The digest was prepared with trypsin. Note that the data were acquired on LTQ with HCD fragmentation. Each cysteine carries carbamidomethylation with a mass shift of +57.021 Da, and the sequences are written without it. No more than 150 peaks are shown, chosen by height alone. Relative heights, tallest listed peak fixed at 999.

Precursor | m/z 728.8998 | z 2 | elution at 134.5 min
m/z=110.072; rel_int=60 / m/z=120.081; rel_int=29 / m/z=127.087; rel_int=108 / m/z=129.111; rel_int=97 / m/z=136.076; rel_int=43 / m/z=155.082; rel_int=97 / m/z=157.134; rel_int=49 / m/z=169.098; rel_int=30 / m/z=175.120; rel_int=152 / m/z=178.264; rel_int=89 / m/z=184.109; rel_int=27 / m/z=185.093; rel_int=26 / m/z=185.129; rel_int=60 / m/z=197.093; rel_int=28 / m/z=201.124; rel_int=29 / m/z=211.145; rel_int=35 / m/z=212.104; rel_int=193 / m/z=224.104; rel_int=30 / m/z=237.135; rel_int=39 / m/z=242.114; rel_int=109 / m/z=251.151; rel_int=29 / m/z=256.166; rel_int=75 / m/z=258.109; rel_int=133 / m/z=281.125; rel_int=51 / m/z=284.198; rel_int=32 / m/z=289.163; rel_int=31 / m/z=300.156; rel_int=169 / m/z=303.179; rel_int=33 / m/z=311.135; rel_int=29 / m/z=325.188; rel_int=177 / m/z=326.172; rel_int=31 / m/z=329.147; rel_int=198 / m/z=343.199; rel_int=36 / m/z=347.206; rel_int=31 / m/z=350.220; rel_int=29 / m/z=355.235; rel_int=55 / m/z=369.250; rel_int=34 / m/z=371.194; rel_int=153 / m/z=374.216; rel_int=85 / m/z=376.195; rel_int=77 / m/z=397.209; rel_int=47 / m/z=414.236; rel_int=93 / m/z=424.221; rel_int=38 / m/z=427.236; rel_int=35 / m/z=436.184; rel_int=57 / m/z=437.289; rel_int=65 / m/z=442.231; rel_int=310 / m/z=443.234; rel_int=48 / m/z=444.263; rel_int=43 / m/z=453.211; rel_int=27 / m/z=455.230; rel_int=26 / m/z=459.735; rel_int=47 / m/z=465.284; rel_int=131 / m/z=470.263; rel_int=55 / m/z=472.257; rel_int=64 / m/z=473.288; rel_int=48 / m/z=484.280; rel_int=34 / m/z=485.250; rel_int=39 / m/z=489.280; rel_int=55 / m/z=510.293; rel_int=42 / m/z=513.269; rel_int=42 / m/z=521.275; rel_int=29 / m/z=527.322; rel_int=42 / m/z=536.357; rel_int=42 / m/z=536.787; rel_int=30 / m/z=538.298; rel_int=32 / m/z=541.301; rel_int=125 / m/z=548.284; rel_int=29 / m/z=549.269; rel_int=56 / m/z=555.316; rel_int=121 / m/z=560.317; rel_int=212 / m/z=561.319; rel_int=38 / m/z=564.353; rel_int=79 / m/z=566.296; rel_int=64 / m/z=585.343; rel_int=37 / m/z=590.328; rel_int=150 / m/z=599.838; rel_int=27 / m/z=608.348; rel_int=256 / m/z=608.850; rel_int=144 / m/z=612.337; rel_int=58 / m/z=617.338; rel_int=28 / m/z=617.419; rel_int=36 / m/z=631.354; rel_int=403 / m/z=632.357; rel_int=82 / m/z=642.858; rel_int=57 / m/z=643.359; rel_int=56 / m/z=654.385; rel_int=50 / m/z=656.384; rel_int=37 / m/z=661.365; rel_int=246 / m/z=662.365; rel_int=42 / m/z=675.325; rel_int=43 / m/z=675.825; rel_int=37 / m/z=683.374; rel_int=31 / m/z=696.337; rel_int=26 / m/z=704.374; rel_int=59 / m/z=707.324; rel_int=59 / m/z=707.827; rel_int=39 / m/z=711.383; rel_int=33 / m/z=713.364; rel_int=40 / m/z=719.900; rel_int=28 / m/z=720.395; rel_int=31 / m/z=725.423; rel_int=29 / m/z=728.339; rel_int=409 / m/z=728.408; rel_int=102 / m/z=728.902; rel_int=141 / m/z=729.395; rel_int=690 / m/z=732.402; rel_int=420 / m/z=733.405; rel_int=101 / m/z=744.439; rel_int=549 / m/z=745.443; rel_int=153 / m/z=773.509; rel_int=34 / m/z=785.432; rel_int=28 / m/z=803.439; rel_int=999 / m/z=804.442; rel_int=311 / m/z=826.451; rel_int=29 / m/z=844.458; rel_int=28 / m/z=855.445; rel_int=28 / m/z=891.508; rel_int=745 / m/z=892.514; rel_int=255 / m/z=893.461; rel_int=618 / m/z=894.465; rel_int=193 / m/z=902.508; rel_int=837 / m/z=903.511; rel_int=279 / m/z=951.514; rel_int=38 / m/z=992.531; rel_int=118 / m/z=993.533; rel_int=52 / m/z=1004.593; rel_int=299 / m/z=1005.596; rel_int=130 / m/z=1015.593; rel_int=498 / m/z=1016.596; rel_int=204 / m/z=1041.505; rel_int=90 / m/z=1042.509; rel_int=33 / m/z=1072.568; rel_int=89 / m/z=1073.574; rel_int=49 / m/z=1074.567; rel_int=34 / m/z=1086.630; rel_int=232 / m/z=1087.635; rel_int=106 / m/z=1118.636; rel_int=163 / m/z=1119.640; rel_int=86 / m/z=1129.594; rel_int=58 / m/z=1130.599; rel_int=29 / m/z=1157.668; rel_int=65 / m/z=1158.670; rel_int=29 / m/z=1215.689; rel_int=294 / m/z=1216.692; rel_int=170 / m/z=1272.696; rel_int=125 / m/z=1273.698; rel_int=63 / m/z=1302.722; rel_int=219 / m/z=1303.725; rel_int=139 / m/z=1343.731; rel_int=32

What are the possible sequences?
GPSPNLFLASVAQR, 0.99

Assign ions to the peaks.
120.081 = F immonium; 127.087 = a2; 155.082 = b2; 175.120 = y1; 224.104 = b3-H2O; 242.114 = b3; 303.179 = y2; 325.188 = int. PNL; 374.216 = y3; 436.184 = b5-NH3; 453.211 = b5; 472.257 = int. PNLF; 473.288 = y4; 538.298 = a6; 548.284 = b6-H2O; 549.269 = b6-NH3; 560.317 = y5; 561.319 = y5 isotope; 566.296 = b6; 585.343 = int. PNLFL; 599.838 = y11-NH3++; 608.348 = y11++; 608.850 = y11++ isotope; 631.354 = y6; 632.357 = y6 isotope; 642.858 = y12-H2O++; 643.359 = y12-H2O++ isotope; 696.337 = b7-NH3; 713.364 = b7; 719.900 = p-H2O++; 720.395 = p-NH3++; 728.902 = p++; 744.439 = y7; 745.443 = y7 isotope; 826.451 = b8; 891.508 = y8; 892.514 = y8 isotope; 1004.593 = y9; 1005.596 = y9 isotope; 1118.636 = y10; 1119.640 = y10 isotope; 1215.689 = y11; 1216.692 = y11 isotope; 1302.722 = y12; 1303.725 = y12 isotope
Likely also present: IADAALVAAATLSNR [z=2] - 185.129 = b2; 289.163 = y2; 300.156 = b3; 371.194 = b4; 376.195 = y3; 442.231 = b5; 489.280 = y4; 555.316 = b6; 590.328 = y5; 654.385 = b7; 661.365 = y6; 725.423 = b8; 732.402 = y7; 803.439 = y8; 902.508 = y9; 1015.593 = y10; 1086.630 = y11; 1157.668 = y12; 1272.696 = y13; 1343.731 = y14